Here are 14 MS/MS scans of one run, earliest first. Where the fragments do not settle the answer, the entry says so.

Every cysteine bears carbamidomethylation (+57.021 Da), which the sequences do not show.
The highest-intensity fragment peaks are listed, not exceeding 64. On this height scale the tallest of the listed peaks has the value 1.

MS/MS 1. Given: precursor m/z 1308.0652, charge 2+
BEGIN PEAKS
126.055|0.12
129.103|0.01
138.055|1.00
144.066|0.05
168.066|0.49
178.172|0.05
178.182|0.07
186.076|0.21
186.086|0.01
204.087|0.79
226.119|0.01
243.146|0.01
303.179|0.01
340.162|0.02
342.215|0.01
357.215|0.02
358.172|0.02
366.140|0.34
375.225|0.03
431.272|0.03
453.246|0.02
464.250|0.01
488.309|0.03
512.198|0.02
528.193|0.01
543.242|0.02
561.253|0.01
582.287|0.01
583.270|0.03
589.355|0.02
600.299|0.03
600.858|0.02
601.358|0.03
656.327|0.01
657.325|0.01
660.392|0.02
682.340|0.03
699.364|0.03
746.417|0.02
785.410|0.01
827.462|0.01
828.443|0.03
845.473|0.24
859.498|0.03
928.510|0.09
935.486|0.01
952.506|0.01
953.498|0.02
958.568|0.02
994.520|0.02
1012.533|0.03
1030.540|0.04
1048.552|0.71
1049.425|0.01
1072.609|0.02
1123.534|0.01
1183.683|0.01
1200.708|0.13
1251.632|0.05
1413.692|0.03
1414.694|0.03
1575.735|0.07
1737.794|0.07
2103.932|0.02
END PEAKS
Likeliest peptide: AN[Glycan:HexNAc4Hex5Fuc1]ATIEVK with an M+1 precursor (probable)
Molecular formula: C104H176N14O62
Order not fixed by the main ion series: A1-N2
Interpreted peaks: 129.103 (y1-18), 138.055 (HexNAc fragment oxonium), 144.066 (HexNAc fragment oxonium), 168.066 (HexNAc-2H2O oxonium), 186.076 (HexNAc-H2O oxonium), 186.086 (b2), 204.087 (HexNAc oxonium), 340.162 (b4-18), 357.215 (y3-18), 358.172 (b4), 366.140 (HexHexNAc oxonium), 375.225 (y3), 453.246 (b5-18), 488.309 (y4), 512.198 (HexHexNAcFuc oxonium), 528.193 (Hex2HexNAc oxonium), 582.287 (b6-18), 583.270 (b6-17), 589.355 (y5), 600.299 (b6), 660.392 (y6), 682.340 (b7-17), 699.364 (b7), 845.473 (Y0), 1048.552 (Y1), 1251.632 (Y2), 1413.692 (Y3), 1414.694 (Y3 isotope), 1575.735 (Y4), 1737.794 (Y5)

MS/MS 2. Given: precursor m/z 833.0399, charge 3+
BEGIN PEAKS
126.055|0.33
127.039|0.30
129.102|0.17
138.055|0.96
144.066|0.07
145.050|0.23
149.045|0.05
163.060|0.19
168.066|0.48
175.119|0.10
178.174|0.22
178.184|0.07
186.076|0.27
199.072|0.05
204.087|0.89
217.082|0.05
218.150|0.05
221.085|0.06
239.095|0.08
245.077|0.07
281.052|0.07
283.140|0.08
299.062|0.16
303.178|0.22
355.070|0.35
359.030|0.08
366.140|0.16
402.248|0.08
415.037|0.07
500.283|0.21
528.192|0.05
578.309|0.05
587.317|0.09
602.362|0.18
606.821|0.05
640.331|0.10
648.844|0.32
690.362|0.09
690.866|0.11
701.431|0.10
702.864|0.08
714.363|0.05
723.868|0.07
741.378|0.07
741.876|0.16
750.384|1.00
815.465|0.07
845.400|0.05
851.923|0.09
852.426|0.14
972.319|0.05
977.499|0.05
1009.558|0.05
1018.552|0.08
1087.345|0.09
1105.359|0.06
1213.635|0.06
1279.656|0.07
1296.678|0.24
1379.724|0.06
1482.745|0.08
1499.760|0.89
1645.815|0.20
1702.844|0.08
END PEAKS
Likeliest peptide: WTGHN[Glycan:HexNAc2Hex4Fuc1]VTVVQR (probable)
Molecular formula: C103H165N21O50
Order not fixed by the main ion series: W1-T2, G3-N5, T7-V8
Interpreted peaks: 138.055 (HexNAc fragment oxonium), 144.066 (HexNAc fragment oxonium), 168.066 (HexNAc-2H2O oxonium), 175.119 (y1), 186.076 (HexNAc-H2O oxonium), 204.087 (HexNAc oxonium), 303.178 (y2), 366.140 (HexHexNAc oxonium), 402.248 (y3), 528.192 (Hex2HexNAc oxonium), 602.362 (y5), 648.844 (Y0^2), 701.431 (y6), 750.384 (Y1^2), 851.923 (Y2^2), 852.426 (Y2^2 isotope), 1009.558 (y9), 1296.678 (Y0), 1499.760 (Y1), 1645.815 (Y1+Fuc), 1702.844 (Y2)

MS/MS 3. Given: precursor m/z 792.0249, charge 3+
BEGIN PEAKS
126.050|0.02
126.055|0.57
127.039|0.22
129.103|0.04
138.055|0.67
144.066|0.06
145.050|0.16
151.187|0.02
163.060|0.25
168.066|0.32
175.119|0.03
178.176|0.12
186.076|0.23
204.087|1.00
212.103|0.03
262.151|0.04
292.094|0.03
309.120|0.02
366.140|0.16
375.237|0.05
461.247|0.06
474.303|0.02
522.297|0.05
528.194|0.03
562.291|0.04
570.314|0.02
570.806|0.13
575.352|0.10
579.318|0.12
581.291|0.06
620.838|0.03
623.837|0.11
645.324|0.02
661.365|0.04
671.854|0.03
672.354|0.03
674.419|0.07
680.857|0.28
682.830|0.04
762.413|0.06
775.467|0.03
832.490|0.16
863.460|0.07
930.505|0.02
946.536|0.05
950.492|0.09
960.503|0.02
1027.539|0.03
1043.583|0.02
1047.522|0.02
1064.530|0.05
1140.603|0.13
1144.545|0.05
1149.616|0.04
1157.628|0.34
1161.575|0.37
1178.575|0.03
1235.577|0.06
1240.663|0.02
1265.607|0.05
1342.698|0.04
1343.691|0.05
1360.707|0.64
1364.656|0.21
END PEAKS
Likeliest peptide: NPN[Glycan:HexNAc2Hex5]GTVTVISR (probable)
Molecular formula: C94H160N18O52
Order not fixed by the main ion series: none
Interpreted peaks: 138.055 (HexNAc fragment oxonium), 144.066 (HexNAc fragment oxonium), 168.066 (HexNAc-2H2O oxonium), 175.119 (y1), 186.076 (HexNAc-H2O oxonium), 204.087 (HexNAc oxonium), 212.103 (b2), 262.151 (y2), 309.120 (b3-17), 366.140 (HexHexNAc oxonium), 375.237 (y3), 474.303 (y4), 522.297 (y10^2), 528.194 (Hex2HexNAc oxonium), 575.352 (y5), 579.318 (Y0^2), 674.419 (y6), 680.857 (Y1^2), 775.467 (y7), 832.490 (y8), 946.536 (y9), 1043.583 (y10), 1157.628 (Y0), 1360.707 (Y1)

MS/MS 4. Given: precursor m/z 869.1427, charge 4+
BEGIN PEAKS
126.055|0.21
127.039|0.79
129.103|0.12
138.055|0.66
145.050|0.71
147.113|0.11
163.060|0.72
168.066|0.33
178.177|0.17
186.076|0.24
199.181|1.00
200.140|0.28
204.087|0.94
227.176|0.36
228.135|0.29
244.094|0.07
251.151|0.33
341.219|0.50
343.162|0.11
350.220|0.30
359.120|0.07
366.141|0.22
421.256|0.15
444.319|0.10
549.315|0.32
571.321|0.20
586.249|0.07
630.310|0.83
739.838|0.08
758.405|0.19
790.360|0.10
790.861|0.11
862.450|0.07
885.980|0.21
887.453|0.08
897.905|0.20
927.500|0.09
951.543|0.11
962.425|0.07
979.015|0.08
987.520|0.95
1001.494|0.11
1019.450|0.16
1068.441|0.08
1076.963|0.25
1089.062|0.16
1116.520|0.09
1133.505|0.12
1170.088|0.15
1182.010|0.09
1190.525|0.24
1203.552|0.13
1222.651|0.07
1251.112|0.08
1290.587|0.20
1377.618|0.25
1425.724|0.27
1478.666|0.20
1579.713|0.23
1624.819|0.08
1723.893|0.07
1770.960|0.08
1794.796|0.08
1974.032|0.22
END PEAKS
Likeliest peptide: LHVAQPEN[Glycan:HexNAc2Hex8]DSHVALLK (probable)
Molecular formula: C142H233N25O74
Organism: Mus musculus
Order not fixed by the main ion series: L1-H2, P6-V12, A13-L15
Interpreted peaks: 129.103 (y1-18), 138.055 (HexNAc fragment oxonium), 147.113 (y1), 168.066 (HexNAc-2H2O oxonium), 186.076 (HexNAc-H2O oxonium), 204.087 (HexNAc oxonium), 251.151 (b2), 350.220 (b3), 359.120 (internal END), 366.141 (HexHexNAc oxonium), 421.256 (b4), 444.319 (y4), 549.315 (b5), 885.980 (Y0^2), 987.520 (Y1^2), 1089.062 (Y2^2), 1170.088 (Y3^2), 1222.651 (y11), 1251.112 (Y4^2), 1770.960 (Y0), 1974.032 (Y1)

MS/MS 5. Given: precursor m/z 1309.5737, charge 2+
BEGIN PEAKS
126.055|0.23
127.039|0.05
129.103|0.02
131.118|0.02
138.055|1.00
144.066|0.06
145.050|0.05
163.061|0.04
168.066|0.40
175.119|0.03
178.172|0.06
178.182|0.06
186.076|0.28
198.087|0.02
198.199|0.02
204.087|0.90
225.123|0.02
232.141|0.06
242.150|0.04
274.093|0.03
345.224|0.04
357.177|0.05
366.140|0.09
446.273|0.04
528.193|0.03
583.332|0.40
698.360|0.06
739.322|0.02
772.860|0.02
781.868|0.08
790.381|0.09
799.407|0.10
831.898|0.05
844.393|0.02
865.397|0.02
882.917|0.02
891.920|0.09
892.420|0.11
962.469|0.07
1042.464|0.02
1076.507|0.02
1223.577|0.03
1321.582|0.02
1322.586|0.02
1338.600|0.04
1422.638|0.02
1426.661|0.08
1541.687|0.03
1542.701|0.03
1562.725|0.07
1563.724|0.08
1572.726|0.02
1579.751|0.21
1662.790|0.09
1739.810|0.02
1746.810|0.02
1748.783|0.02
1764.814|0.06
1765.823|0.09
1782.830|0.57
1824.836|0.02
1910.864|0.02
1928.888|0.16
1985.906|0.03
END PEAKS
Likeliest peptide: IQDFN[Glycan:HexNAc2Hex3Fuc1]YTDHTLGR (probable)
Molecular formula: C109H168N22O52
Order not fixed by the main ion series: I1-Q2
Interpreted peaks: 138.055 (HexNAc fragment oxonium), 144.066 (HexNAc fragment oxonium), 168.066 (HexNAc-2H2O oxonium), 175.119 (y1), 186.076 (HexNAc-H2O oxonium), 204.087 (HexNAc oxonium), 225.123 (b2-17), 232.141 (y2), 242.150 (b2), 345.224 (y3), 357.177 (b3), 366.140 (HexHexNAc oxonium), 446.273 (y4), 528.193 (Hex2HexNAc oxonium), 583.332 (y5), 698.360 (y6), 790.381 (Y0^2), 799.407 (y7), 891.920 (Y1^2), 892.420 (Y1^2 isotope), 962.469 (y8), 1076.507 (y9), 1223.577 (y10), 1321.582 (y11-17), 1322.586 (y11-17 isotope), 1338.600 (y11), 1579.751 (Y0), 1782.830 (Y1), 1928.888 (Y1+Fuc), 1985.906 (Y2)

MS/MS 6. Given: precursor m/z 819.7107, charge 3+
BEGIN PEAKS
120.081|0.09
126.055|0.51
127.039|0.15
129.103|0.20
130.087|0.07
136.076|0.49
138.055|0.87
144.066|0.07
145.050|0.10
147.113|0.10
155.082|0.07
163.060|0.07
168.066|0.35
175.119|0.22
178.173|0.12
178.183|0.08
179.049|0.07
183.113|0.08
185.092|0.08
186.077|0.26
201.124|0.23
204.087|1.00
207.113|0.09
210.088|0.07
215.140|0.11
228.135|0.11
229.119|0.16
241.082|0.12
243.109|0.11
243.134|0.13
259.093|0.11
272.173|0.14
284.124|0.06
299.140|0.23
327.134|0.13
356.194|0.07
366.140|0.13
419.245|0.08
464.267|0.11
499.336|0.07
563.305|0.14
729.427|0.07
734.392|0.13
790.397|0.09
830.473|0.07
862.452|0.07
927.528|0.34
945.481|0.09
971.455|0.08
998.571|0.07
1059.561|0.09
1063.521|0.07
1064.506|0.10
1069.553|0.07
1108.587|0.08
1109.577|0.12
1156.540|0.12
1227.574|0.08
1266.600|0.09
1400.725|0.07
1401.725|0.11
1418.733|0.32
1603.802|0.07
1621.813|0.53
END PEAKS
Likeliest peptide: ELLSN[Glycan:HexNAc2Hex3Fuc1]QSEVMLR (probable)
Molecular formula: C99H169N19O50S
Organism: Mus musculus
Order not fixed by the main ion series: E1-L2, S4-N5, S7-V9, M10-L11
Interpreted peaks: 138.055 (HexNAc fragment oxonium), 144.066 (HexNAc fragment oxonium), 168.066 (HexNAc-2H2O oxonium), 175.119 (y1), 183.113 (internal LS-18), 186.077 (HexNAc-H2O oxonium), 201.124 (internal LS), 204.087 (HexNAc oxonium), 215.140 (a2), 229.119 (internal EV), 243.109 (internal NQ), 243.134 (b2), 366.140 (HexHexNAc oxonium), 419.245 (y3), 734.392 (y6), 862.452 (y7), 1063.521 (y9), 1418.733 (Y0), 1621.813 (Y1)

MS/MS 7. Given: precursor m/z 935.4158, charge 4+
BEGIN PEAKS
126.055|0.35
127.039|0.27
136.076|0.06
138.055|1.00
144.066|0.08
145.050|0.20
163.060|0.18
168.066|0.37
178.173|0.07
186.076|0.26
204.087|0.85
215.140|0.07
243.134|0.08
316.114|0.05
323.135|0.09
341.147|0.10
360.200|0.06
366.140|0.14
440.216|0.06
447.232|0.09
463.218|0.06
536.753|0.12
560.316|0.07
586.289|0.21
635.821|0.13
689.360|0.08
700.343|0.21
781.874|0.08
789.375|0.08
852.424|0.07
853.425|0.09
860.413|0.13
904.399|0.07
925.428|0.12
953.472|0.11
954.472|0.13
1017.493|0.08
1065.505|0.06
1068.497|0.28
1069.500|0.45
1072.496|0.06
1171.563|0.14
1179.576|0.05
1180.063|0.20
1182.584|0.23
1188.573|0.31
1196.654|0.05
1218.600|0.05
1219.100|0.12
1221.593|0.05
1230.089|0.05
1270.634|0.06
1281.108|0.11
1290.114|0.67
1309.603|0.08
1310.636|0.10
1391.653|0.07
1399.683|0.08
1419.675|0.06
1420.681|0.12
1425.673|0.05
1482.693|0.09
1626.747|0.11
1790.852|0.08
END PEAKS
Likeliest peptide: HNFRPGTDFVVEYIDSNHTK, glycosylated (about 1363 Da of glycan, composition uncertain) (probable)
Interpreted peaks: 136.076 (immonium Y), 138.055 (HexNAc fragment oxonium), 144.066 (HexNAc fragment oxonium), 168.066 (HexNAc-2H2O oxonium), 186.076 (HexNAc-H2O oxonium), 204.087 (HexNAc oxonium), 366.140 (HexHexNAc oxonium), 463.218 (b8^2), 536.753 (b9^2), 635.821 (b11^2), 700.343 (b12^2), 781.874 (b13^2), 860.413 (Y1^3), 925.428 (b8), 1072.496 (b9), 1171.563 (b10), 1270.634 (b11), 1290.114 (Y1^2), 1391.653 (Y2^2), 1399.683 (b12), 1790.852 (b15)

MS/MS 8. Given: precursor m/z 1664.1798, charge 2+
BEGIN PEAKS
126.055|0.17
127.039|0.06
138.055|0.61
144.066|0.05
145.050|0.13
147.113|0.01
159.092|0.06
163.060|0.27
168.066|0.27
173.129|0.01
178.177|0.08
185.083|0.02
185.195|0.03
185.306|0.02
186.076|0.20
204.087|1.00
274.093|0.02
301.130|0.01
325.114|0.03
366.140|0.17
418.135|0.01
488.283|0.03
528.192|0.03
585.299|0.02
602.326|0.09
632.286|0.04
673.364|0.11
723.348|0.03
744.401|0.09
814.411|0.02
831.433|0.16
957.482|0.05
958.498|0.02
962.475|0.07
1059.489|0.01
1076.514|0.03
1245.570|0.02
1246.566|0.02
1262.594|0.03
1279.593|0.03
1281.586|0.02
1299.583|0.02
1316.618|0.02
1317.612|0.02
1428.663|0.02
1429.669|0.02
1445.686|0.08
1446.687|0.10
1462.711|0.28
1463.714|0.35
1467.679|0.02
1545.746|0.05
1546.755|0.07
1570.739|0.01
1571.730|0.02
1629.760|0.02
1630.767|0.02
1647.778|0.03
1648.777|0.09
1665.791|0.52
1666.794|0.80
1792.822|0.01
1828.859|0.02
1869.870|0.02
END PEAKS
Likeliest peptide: SLWN[Glycan:HexNAc2Hex9]MSAANNNIK (probable)
Molecular formula: C132H215N21O75S
Order not fixed by the main ion series: S1-L2, N10-I12
Interpreted peaks: 138.055 (HexNAc fragment oxonium), 144.066 (HexNAc fragment oxonium), 147.113 (y1), 159.092 (immonium W), 168.066 (HexNAc-2H2O oxonium), 173.129 (a2), 186.076 (HexNAc-H2O oxonium), 204.087 (HexNAc oxonium), 301.130 (internal WN), 366.140 (HexHexNAc oxonium), 488.283 (y4), 528.192 (Hex2HexNAc oxonium), 585.299 (y5-17), 602.326 (y5), 632.286 (b5), 673.364 (y6), 744.401 (y7), 814.411 (y8-17), 831.433 (y8), 962.475 (y9), 1059.489 (y10-17), 1076.514 (y10), 1245.570 (y11-17), 1246.566 (y11-17 isotope), 1262.594 (y11), 1299.583 (b12-17), 1316.618 (b12), 1317.612 (b12 isotope), 1462.711 (Y0), 1463.714 (Y0 isotope), 1665.791 (Y1), 1666.794 (Y1 isotope)

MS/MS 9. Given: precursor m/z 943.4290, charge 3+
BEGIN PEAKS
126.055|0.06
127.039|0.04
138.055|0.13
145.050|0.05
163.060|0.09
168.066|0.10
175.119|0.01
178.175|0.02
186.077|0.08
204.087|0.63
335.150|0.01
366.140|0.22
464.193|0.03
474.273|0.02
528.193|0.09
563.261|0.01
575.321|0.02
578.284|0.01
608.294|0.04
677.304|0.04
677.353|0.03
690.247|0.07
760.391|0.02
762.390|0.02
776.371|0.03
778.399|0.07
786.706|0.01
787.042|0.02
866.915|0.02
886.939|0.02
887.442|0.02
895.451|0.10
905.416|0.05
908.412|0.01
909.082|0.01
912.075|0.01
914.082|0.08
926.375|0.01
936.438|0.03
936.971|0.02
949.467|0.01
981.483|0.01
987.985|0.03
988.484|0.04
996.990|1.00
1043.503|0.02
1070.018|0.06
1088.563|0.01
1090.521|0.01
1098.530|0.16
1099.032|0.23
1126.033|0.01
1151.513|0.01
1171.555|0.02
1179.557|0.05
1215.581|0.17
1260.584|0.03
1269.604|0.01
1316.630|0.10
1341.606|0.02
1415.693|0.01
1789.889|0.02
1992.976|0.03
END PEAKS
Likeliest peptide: FLN[Glycan:HexNAc2Hex3Fuc1]VTPNVEVNVECR (probable)
Molecular formula: C117H190N24O54S
Order not fixed by the main ion series: F1-N3, P6-V8
Interpreted peaks: 138.055 (HexNAc fragment oxonium), 168.066 (HexNAc-2H2O oxonium), 175.119 (y1), 186.077 (HexNAc-H2O oxonium), 204.087 (HexNAc oxonium), 335.150 (y2), 366.140 (HexHexNAc oxonium), 464.193 (y3), 474.273 (b4), 528.193 (Hex2HexNAc oxonium), 563.261 (y4), 575.321 (b5), 608.294 (y10^2), 677.304 (y5), 776.371 (y6), 786.706 (Y3^3), 787.042 (Y3^3 isotope), 895.451 (Y0^2), 905.416 (y7), 996.990 (Y1^2), 1070.018 (Y1+Fuc^2), 1098.530 (Y2^2), 1099.032 (Y2^2 isotope), 1171.555 (Y2+Fuc^2), 1179.557 (Y3^2), 1215.581 (y10), 1260.584 (Y4^2), 1316.630 (y11), 1341.606 (Y5^2), 1415.693 (y12), 1789.889 (Y0), 1992.976 (Y1)

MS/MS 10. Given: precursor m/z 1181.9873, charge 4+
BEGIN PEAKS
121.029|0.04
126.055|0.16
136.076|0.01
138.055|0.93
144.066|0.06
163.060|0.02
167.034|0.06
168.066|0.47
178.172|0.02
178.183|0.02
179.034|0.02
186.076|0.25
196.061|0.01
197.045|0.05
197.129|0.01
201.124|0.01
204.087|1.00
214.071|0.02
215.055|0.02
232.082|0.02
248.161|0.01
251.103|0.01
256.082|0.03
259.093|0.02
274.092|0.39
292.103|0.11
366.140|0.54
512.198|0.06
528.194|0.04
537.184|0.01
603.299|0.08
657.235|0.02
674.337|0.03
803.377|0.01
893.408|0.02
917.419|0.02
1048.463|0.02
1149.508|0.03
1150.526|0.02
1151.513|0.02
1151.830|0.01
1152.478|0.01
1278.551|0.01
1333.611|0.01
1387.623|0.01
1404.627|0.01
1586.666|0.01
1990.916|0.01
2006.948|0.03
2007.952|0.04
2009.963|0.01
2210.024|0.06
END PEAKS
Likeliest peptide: AVISMLN[Glycan:HexNAc5Hex6Fuc1NeuAc2]ETMNEAPEETK with an M+2 precursor (probable)
Molecular formula: C187H308N28O107S2
Organism: Mus musculus
Order not fixed by the main ion series: A1-N7, P14-E16, T17-K18
Interpreted peaks: 138.055 (HexNAc fragment oxonium), 144.066 (HexNAc fragment oxonium), 168.066 (HexNAc-2H2O oxonium), 186.076 (HexNAc-H2O oxonium), 201.124 (internal IS), 204.087 (HexNAc oxonium), 248.161 (y2), 259.093 (internal EE), 274.092 (NeuAc-H2O oxonium), 292.103 (NeuAc oxonium), 366.140 (HexHexNAc oxonium), 512.198 (HexHexNAcFuc oxonium), 528.194 (Hex2HexNAc oxonium), 603.299 (y5), 657.235 (HexHexNAcNeuAc oxonium), 674.337 (y6), 803.377 (y7), 917.419 (y8), 1048.463 (y9), 1149.508 (y10), 1278.551 (y11), 1333.611 (b12), 1387.623 (b13-17), 2006.948 (Y0), 2007.952 (Y0 isotope), 2210.024 (Y1)

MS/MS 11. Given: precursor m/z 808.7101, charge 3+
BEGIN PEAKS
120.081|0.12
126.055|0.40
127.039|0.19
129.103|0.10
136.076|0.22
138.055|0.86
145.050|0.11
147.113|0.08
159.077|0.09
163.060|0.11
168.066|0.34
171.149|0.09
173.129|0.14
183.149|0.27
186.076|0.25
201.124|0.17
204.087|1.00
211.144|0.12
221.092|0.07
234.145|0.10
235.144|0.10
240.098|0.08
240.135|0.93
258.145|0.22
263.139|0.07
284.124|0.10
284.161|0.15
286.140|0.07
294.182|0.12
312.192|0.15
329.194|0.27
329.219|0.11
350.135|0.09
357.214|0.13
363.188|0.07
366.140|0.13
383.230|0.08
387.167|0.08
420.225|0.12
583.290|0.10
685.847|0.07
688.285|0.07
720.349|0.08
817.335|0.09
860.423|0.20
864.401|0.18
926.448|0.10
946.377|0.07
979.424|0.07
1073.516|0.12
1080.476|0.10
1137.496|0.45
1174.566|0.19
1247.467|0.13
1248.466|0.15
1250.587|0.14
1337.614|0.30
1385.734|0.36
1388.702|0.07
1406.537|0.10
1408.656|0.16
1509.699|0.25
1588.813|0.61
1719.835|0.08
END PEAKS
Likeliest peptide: LSTLTFFNVSEK, glycosylated (about 1038 Da of glycan, composition uncertain) (probable)
Interpreted peaks: 120.081 (immonium F), 129.103 (y1-18), 138.055 (HexNAc fragment oxonium), 147.113 (y1), 168.066 (HexNAc-2H2O oxonium), 173.129 (a2), 186.076 (HexNAc-H2O oxonium), 201.124 (b2), 204.087 (HexNAc oxonium), 258.145 (y2-18), 284.161 (b3-18), 363.188 (y3), 366.140 (HexHexNAc oxonium), 1385.734 (Y0), 1588.813 (Y1)

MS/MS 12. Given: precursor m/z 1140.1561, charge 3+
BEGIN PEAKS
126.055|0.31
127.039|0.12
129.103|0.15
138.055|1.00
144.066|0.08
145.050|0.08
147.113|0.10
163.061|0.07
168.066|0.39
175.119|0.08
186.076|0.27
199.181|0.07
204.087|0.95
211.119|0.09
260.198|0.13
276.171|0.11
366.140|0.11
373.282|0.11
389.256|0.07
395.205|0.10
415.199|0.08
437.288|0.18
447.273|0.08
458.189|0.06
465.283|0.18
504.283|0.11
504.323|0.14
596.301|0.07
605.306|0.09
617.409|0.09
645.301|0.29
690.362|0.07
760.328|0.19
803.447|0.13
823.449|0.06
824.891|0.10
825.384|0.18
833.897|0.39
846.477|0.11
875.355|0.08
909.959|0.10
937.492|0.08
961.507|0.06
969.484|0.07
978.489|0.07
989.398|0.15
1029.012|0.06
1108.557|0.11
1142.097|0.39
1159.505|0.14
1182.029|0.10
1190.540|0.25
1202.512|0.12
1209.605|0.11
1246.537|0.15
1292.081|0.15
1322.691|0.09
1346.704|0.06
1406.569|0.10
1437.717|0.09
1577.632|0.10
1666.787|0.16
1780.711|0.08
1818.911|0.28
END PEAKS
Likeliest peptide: FKLDWLGNCSGLNDDSYGYR, glycosylated (about 1038 Da of glycan, composition uncertain) (probable)
Interpreted peaks: 138.055 (HexNAc fragment oxonium), 144.066 (HexNAc fragment oxonium), 168.066 (HexNAc-2H2O oxonium), 175.119 (y1), 186.076 (HexNAc-H2O oxonium), 204.087 (HexNAc oxonium), 276.171 (b2), 366.140 (HexHexNAc oxonium), 389.256 (b3), 395.205 (y3), 415.199 (internal LDW), 458.189 (internal LNDD), 504.283 (b4), 645.301 (y5), 690.362 (b5), 760.328 (y6), 803.447 (b6), 875.355 (y7), 989.398 (y8), 1159.505 (y10), 1190.540 (Y0^2), 1246.537 (y11), 1292.081 (Y1^2), 1406.569 (y12), 1577.632 (y14)

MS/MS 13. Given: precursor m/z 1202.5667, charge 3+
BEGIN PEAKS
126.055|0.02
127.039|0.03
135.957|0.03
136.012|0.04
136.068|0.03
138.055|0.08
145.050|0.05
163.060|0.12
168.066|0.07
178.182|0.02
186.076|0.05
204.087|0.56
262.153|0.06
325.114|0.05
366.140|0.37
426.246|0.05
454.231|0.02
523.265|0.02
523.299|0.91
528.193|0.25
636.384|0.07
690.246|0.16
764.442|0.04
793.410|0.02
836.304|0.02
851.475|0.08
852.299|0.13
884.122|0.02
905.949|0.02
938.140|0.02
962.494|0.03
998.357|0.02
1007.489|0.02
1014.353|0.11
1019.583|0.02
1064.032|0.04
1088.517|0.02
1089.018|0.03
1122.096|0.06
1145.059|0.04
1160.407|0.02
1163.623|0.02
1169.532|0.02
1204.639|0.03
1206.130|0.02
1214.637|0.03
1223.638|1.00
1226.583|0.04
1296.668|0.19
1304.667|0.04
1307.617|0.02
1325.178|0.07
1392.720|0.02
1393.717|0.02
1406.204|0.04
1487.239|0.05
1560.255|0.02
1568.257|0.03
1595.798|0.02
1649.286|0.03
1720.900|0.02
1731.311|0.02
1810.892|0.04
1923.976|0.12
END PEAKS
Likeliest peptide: IGPGEPLELLCN[Glycan:HexNAc2Hex5Fuc1]VSGALPPPGR (probable)
Molecular formula: C151H249N29O69S
Organism: Mus musculus
Order not fixed by the main ion series: I1-E5, P6-E8, C11-V13, G15-A16, P19-R22
Interpreted peaks: 138.055 (HexNAc fragment oxonium), 168.066 (HexNAc-2H2O oxonium), 186.076 (HexNAc-H2O oxonium), 204.087 (HexNAc oxonium), 262.153 (y5^2), 366.140 (HexHexNAc oxonium), 426.246 (y4), 454.231 (b5), 523.299 (y5), 528.193 (Hex2HexNAc oxonium), 636.384 (y6), 764.442 (y8), 793.410 (b8), 851.475 (y9), 1019.583 (b10), 1122.096 (Y0^2), 1223.638 (Y1^2), 1296.668 (Y1+Fuc^2), 1325.178 (Y2^2), 1392.720 (b13), 1393.717 (b13 isotope), 1406.204 (Y3^2), 1487.239 (Y4^2), 1568.257 (Y5^2), 1720.900 (b17)

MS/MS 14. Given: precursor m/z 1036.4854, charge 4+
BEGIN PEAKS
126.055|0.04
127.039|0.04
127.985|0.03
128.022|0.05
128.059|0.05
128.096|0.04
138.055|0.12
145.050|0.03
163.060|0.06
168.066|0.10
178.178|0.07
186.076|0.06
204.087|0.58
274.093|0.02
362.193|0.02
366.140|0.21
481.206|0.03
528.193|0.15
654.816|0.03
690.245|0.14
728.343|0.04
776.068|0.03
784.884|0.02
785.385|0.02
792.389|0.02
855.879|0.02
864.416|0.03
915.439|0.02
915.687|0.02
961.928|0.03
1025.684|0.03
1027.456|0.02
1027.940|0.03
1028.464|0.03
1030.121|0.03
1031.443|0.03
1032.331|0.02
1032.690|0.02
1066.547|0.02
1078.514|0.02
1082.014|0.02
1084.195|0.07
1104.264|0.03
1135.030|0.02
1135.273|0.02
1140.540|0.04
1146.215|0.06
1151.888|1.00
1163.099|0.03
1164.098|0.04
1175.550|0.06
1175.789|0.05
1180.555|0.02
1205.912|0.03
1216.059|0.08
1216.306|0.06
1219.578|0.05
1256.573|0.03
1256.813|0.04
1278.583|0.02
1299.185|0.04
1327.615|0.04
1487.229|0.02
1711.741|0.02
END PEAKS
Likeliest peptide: none found

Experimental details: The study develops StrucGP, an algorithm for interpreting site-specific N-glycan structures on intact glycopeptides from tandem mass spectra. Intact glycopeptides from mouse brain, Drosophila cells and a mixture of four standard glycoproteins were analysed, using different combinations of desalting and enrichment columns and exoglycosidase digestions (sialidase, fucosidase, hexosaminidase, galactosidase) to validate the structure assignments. Enzymatic digestion was performed using trypsin. MS/MS on Orbitrap Fusion Lumos, fragmentation by HCD.